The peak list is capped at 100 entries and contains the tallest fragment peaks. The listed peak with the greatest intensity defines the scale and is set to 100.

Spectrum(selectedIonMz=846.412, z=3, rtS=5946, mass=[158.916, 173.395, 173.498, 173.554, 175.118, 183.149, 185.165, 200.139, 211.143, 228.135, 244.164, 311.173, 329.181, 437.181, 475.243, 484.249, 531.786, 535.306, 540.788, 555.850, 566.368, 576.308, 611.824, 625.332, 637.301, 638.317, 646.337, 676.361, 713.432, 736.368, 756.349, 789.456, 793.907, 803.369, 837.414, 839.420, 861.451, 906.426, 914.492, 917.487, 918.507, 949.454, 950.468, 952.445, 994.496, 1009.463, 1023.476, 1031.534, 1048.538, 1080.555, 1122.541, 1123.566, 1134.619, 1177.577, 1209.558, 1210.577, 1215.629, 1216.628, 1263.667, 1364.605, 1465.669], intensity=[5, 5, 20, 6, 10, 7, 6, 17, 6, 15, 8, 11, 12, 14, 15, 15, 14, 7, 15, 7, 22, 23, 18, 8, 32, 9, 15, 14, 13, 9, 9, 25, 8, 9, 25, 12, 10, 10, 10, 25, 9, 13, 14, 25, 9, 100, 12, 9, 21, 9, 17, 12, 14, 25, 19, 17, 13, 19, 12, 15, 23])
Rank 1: (+42.01)-AIQM(+15.99)TQSPASLAASLGDTVSITC(+58.01)R (90%)
Molecular formula: C104H177N29O40S2; Calculated monoisotopic mass: 2536.2149 Da; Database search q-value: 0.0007
Assignments:
1009.463 → y(9)+
637.301 → y(5)+
952.445 → y(8)+
837.414 → y(7)+
1209.558 → y(11)+
1122.541 → y(10)+
437.181 → y(3)+
329.181 → internal ASLG
175.118 → y(1)+
736.368 → y(6)+

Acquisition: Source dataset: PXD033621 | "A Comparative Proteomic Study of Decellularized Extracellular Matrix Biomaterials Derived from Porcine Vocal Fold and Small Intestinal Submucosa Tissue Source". Material from Sus scrofa was analysed. Experimental condition: material: vocal fold; treatment: native (not decellularized). Protease for the digest: trypsin. Tandem mass spectra were obtained on Orbitrap Fusion.